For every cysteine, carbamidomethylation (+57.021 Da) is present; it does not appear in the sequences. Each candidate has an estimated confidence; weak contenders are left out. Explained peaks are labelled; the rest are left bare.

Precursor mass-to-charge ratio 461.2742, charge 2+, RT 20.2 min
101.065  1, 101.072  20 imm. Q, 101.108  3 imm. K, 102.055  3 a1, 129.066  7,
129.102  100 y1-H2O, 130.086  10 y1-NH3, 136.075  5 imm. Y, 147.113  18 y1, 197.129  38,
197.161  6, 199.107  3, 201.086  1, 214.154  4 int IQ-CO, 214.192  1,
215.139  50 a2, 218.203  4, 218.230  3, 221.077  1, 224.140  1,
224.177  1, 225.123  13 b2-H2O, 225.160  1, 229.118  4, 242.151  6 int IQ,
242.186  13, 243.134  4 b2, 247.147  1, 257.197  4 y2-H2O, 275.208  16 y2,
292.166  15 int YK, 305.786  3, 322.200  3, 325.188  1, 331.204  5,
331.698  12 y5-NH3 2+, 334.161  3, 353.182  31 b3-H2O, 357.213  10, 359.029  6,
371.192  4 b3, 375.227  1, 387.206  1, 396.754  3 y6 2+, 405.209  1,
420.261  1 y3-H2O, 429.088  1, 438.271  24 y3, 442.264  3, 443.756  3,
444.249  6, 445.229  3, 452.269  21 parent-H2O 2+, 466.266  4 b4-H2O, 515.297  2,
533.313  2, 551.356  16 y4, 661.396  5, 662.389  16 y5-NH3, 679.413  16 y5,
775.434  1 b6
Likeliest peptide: EIQIYKK
Confidence: 0.90
Other contenders: none close
Modified residues: none | Chemical formula: C43H72N10O12 | Theoretical neutral mass: 920.5331 Da | Share of listed intensity explained: 74% | Bond coverage: 6 of 6

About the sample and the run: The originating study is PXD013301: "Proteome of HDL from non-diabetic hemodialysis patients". The sample was obtained from Homo sapiens. The study characterises the protein composition of HDL particles isolated from plasma of non-diabetic hemodialysis patients and compares it with HDL from healthy potential kidney donors. Label-free quantification identifies HDL proteins that are more or less abundant in hemodialysis patients. Conditions of this sample: material: HDL from plasma; clinical group: healthy control (potential kidney donor). Digested with trypsin. Instrument for these spectra: Q Exactive.